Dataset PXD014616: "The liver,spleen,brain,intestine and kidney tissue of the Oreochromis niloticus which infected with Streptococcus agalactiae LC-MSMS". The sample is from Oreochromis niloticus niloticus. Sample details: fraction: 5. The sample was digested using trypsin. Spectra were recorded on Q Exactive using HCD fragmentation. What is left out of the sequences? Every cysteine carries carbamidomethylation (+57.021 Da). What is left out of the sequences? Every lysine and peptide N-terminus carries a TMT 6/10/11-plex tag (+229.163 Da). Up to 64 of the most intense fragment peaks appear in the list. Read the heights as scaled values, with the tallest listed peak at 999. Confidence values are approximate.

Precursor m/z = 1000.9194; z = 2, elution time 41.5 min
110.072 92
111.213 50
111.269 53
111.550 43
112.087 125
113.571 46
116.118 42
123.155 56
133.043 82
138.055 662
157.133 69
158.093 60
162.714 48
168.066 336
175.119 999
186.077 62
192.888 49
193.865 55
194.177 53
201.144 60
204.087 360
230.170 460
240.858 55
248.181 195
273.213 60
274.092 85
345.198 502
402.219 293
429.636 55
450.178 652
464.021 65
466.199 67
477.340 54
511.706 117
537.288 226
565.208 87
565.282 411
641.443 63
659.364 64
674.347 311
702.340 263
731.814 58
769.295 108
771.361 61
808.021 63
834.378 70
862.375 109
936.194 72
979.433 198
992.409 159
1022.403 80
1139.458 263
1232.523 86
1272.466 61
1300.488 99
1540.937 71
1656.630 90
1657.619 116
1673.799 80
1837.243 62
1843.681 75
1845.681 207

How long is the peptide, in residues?
The peptide has 14 residues.

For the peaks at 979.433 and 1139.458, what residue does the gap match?
A residue mass of 160.031, that of cysteine (C) with carbamidomethylation, matches the observed gap of 160.025.

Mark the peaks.
175.119 y1 | 450.178 y3 | 565.208 y4 | 769.295 y6 | 979.433 y8 | 1139.458 y9 | 1656.630 y13 | 345.198 b1 | 402.219 b2 | 565.282 b3 | 702.340 b4 | 862.375 b5 | 1022.403 b6 | 158.093 y1-NH3 | 537.288 a3 | 674.347 a4 | 834.378 a5 | 992.409 p-NH3²⁺ | 110.072 immonium H | 112.087 immonium R-NH3 | 133.043 immonium C(cam) | 230.170 whole tag

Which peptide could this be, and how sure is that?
{"DGYHCCPIGFDCDR": "99%"}

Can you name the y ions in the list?
y1, y3, y4, y6, y8, y9 and y13.

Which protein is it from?
Progranulin (LOC109196647, C7E2T9), residues 157 to 170 (other genes whose proteins hold it: 3).